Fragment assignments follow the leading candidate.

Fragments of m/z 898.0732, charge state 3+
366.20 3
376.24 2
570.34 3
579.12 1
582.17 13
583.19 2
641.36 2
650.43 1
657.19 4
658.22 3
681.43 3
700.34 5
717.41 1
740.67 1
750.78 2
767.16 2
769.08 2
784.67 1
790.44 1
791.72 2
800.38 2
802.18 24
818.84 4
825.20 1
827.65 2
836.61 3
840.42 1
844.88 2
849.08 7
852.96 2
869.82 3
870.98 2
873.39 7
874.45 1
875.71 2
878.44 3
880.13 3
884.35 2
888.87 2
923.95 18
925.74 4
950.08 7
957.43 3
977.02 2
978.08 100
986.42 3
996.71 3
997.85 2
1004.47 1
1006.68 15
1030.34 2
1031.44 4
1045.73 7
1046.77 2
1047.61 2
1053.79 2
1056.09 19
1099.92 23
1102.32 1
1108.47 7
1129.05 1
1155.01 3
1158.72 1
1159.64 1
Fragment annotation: 582.17 (y5) | 681.43 (y6 +V) | 1031.44 (b7) | 818.84 (b13++) | 950.08 (b15++ +DF) | 1006.68 (b16++ +L) | 1056.09 (b17++ +V) | 957.43 (b16-H3PO4++) | 583.19 (y5 isotope)
Suggested sequence: (+229.16)-GSETYS(+79.97)PNTAYGVDFLVPVM(+15.99)GY
Certainty: 0.70
Not ruled out: (+229.16)-GS(+79.97)ETYSPNTAYGVDFLVPVM(+15.99)GY [0.05]
Localization is not certain.
Precursor neutral mass: 2691.198 Da

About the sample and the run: Taxon: Homo sapiens. Nuclear/cytosolic fractionation; LysC/trypsin digestion, TMT labelling and pooling, Fe-NTA phosphopeptide enrichment, high-pH reversed-phase fractionation (6 fractions); nanoLC on Accucore150 C18, Orbitrap Fusion Lumos, SPS-MS3 TMT. Recorded for this sample: strain: HEK293T; material: cells; extract: phosphopeptide enrichment (Fe-NTA); fraction: 6. Proteins were subjected to digestion with trypsin. Recorded with CID fragmentation (instrument: Orbitrap Fusion Lumos). Fragment masses are of low resolution, good to about 0.5 m/z.